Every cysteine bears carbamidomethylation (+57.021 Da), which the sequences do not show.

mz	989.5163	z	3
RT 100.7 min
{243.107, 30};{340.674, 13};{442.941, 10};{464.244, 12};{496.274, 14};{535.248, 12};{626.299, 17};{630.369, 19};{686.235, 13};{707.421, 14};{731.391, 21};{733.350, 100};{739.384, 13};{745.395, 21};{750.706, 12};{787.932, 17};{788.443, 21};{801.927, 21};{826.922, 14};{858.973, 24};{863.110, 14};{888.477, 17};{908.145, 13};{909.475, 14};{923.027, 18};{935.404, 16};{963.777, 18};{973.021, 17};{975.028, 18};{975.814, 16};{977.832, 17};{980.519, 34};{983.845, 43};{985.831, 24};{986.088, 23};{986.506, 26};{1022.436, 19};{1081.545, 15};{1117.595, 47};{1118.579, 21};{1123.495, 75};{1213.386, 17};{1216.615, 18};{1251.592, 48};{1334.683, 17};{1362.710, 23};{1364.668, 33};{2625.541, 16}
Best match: NQCEGIKKYVVGLIIKTSSDPTCVEK
How sure: 0.90
PTMs: only the fixed ones | Molecular formula: C128H216N34O42S2 | Precursor error: +0.6 ppm | Share of listed intensity explained: 47% | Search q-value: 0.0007 | Source protein: Exportin-1 (Xpo1, Q6P5F9) | Protein positions: 97-122 | Observed mass: 2965.527 Da | Residues whose order the peaks leave open: N1-Q2, C3-L13, S19-D20, P21-T22, C23-K26
Ions assigned:
{243.107, 30} b2+;{340.674, 13} n/a;{442.941, 10} n/a;{464.244, 12} n/a;{496.274, 14} n/a;{535.248, 12} y4+;{626.299, 17} y11++;{630.369, 19} n/a;{686.235, 13} n/a;{707.421, 14} n/a;{731.391, 21} n/a;{733.350, 100} y6+;{739.384, 13} y13++;{745.395, 21} b13++;{750.706, 12} n/a;{787.932, 17} n/a;{788.443, 21} n/a;{801.927, 21} b14++;{826.922, 14} n/a;{858.973, 24} n/a;{863.110, 14} n/a;{888.477, 17} n/a;{908.145, 13} n/a;{909.475, 14} n/a;{923.027, 18} n/a;{935.404, 16} y8+;{963.777, 18} n/a;{973.021, 17} n/a;{975.028, 18} n/a;{975.814, 16} n/a;{977.832, 17} n/a;{980.519, 34} n/a;{983.845, 43} p-NH3+++;{985.831, 24} n/a;{986.088, 23} n/a;{986.506, 26} n/a;{1022.436, 19} y9+;{1081.545, 15} n/a;{1117.595, 47} b20++;{1118.579, 21} n/a;{1123.495, 75} y10+;{1213.386, 17} n/a;{1216.615, 18} n/a;{1251.592, 48} y11+;{1334.683, 17} n/a;{1362.710, 23} y24++;{1364.668, 33} y12+;{2625.541, 16} n/a

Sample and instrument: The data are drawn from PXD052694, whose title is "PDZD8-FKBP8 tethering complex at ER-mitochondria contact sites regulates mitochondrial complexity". Species sampled: Mus musculus. The enzyme used for digestion was trypsin. Analysis was carried out on Q Exactive.